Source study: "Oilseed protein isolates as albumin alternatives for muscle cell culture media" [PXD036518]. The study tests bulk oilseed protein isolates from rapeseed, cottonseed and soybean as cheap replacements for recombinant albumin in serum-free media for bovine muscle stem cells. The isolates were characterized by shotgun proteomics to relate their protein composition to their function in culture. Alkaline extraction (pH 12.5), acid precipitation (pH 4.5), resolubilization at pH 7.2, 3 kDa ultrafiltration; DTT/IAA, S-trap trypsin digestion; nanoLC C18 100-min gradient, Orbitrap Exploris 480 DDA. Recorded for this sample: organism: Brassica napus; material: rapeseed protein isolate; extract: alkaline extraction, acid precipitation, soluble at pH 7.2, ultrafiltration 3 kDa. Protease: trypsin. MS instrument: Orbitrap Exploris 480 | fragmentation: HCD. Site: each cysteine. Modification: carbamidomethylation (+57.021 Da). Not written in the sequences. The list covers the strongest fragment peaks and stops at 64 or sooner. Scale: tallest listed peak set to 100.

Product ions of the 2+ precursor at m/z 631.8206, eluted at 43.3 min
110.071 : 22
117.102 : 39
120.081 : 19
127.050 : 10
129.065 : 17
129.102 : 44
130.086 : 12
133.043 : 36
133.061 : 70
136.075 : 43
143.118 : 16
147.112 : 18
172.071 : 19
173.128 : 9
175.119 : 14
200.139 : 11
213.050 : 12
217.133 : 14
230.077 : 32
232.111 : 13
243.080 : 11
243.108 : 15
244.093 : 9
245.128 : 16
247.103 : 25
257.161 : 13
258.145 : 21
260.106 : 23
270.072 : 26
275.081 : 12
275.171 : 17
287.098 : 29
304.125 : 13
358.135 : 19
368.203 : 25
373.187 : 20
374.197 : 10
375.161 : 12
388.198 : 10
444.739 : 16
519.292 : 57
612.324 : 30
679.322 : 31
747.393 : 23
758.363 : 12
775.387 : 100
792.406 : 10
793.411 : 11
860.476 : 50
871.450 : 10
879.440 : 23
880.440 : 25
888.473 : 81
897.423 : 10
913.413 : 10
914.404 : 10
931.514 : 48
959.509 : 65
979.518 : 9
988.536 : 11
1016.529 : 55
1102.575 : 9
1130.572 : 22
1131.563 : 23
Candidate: NPRPFYLAGNN - near certain, 99%
Modifications: none
Molecular formula: C57H83N17O16
Monoisotopic mass: 1261.6204 Da
Precursor mass error: +5.0 ppm
Cleavages seen: 7 of 10
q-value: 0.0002
Specificity: one end was not made by the enzyme
Residues the ladder does not order: N1-R3, P4-F5
Annotation: 775.387: b6+; 888.473: b7+; 133.061: y1+; 959.509: b8+; 1016.529: b9+; 860.476: a7+; 931.514: a8+; 136.075: immonium Y; 230.077: y2-NH3+; 612.324: b5+; 287.098: y3-NH3+; 368.203: b3+; 247.103: y2+; 1131.563: y10-NH3+; 747.393: a6+; 1130.572: b10+; 120.081: immonium F; 358.135: y4-NH3+; 172.071: int GN; 129.065: int AG; 444.739: b7++; 245.128: int PF; 243.108: int AGN; 217.133: int PF-CO; 304.125: y3+; 758.363: b6-NH3+; 375.161: y4+; 988.536: a9+; 388.198: b6++; 871.450: b7-NH3+; 1102.575: a10+